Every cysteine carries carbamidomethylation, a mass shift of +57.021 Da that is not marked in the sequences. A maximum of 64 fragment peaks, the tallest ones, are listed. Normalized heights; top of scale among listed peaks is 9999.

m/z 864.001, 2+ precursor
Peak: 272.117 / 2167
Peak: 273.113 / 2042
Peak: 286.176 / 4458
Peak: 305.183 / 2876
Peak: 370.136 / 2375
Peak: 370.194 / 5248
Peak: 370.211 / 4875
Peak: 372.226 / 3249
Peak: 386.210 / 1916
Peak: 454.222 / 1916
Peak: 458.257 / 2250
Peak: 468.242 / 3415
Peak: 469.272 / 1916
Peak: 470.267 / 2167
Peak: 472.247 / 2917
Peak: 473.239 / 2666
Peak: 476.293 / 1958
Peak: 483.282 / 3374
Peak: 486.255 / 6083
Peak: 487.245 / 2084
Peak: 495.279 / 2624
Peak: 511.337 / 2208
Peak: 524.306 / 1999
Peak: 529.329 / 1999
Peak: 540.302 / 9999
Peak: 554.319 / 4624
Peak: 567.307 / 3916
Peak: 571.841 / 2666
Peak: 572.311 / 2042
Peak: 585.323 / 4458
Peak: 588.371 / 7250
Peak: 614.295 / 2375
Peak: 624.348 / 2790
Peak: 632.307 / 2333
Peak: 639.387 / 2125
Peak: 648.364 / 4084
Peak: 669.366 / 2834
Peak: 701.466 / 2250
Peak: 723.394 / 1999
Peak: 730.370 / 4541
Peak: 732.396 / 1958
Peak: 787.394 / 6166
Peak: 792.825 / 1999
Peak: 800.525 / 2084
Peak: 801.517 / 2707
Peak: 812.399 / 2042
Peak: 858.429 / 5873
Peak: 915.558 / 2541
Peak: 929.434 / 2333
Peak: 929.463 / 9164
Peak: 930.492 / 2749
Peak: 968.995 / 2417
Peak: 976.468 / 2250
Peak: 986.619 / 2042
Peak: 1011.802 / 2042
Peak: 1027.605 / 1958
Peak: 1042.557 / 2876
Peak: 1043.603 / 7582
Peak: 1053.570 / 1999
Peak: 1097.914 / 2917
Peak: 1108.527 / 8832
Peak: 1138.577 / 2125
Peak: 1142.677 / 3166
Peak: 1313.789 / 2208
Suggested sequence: TLAEAVVGADVLLGLSAK (0.99)
Chemical formula: C77H135N19O25 | Matched intensity: 26% | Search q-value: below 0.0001 | Source protein: NADP-dependent malic enzyme (CCNA_03663, A0A0H3CFK2) | Location: 258-275 | Species: Caulobacter vibrioides
Assigned peaks: 286.176 [b3] | 305.183 [y3] | 458.257 [y5-NH3] | 468.242 [b5-H2O] | 486.255 [b5] | 567.307 [b6-H2O] | 571.841 [y12++] | 585.323 [b6] | 588.371 [y6] | 723.394 [b8-H2O] | 800.525 [y8] | 915.558 [y9] | 1043.603 [y11] | 1142.677 [y12]

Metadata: The sample originates from Caulobacter vibrioides NA1000. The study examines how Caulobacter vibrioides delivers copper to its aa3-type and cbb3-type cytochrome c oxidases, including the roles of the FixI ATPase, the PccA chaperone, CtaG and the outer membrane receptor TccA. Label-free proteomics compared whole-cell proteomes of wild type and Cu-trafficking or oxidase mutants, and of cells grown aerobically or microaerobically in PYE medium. The sample: strain: NA1000; material: whole cells. The peptides result from digestion with trypsin. Which instrument? timsTOF Pro.